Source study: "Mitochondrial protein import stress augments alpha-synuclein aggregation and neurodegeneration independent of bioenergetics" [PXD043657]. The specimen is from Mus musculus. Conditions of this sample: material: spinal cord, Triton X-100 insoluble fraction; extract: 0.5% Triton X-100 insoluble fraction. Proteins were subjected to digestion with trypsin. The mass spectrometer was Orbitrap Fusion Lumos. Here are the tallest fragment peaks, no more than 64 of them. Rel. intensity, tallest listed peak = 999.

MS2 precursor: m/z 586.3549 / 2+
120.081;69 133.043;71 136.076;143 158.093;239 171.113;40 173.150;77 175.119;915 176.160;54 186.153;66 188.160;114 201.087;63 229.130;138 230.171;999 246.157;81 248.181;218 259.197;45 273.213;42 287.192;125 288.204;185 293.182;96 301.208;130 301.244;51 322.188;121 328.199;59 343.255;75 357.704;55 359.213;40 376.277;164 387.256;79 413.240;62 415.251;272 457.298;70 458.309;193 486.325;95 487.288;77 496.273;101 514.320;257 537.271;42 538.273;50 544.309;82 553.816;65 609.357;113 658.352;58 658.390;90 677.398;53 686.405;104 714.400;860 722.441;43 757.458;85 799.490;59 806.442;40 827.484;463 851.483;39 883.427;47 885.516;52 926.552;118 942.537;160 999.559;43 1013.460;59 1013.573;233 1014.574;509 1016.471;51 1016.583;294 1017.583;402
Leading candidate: [+229.1629]-GQVAELVAR
Estimated probability: 0.99
PTMs: a TMT 6/10/11-plex tag on the N-terminus; Elemental formula: C48[13C]4H91N14[15N]O15; Explained intensity: 56%; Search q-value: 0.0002; Protein match: Disheveled-associated activator of morphogenesis 2 (Daam2, Q80U19); Location: 502-510; Species: Mus musculus
Ion assignments:
120.081;69 [unknown] 133.043;71 [unknown] 136.076;143 [unknown] 158.093;239 [y1-NH3] 171.113;40 [int. VA] 173.150;77 [unknown] 175.119;915 [y1] 176.160;54 [unknown] 186.153;66 [unknown] 188.160;114 [unknown] 201.087;63 [int. AE] 229.130;138 [y2-NH3] 230.171;999 [cleaved tag] 246.157;81 [y2] 248.181;218 [unknown] 259.197;45 [a1] 273.213;42 [unknown] 287.192;125 [b1] 288.204;185 [unknown] 293.182;96 [unknown] 301.208;130 [unknown] 301.244;51 [unknown] 322.188;121 [unknown] 328.199;59 [y3-NH3] 343.255;75 [unknown] 357.704;55 [unknown] 359.213;40 [unknown] 376.277;164 [unknown] 387.256;79 [a2] 413.240;62 [int. VAEL] 415.251;272 [b2] 457.298;70 [unknown] 458.309;193 [y4] 486.325;95 [a3] 487.288;77 [unknown] 496.273;101 [unknown] 514.320;257 [b3] 537.271;42 [unknown] 538.273;50 [unknown] 544.309;82 [unknown] 553.816;65 [unknown] 609.357;113 [unknown] 658.352;58 [unknown] 658.390;90 [y6] 677.398;53 [unknown] 686.405;104 [a5] 714.400;860 [b5] 722.441;43 [unknown] 757.458;85 [y7] 799.490;59 [a6] 806.442;40 [unknown] 827.484;463 [b6] 851.483;39 [unknown] 883.427;47 [unknown] 885.516;52 [y8] 926.552;118 [b7] 942.537;160 [unknown] 999.559;43 [unknown] 1013.460;59 [unknown] 1013.573;233 [unknown] 1014.574;509 [unknown] 1016.471;51 [unknown] 1016.583;294 [unknown] 1017.583;402 [unknown]
Probable second peptide in the scan: [+229.1629]-HELIEFR, charge 2, m/z 586.84; its peaks: 322.19 (y2), 496.27 (b2), 609.36 (b3), 677.40 (y5), 722.44 (b4), 806.44 (y6), 851.48 (b5)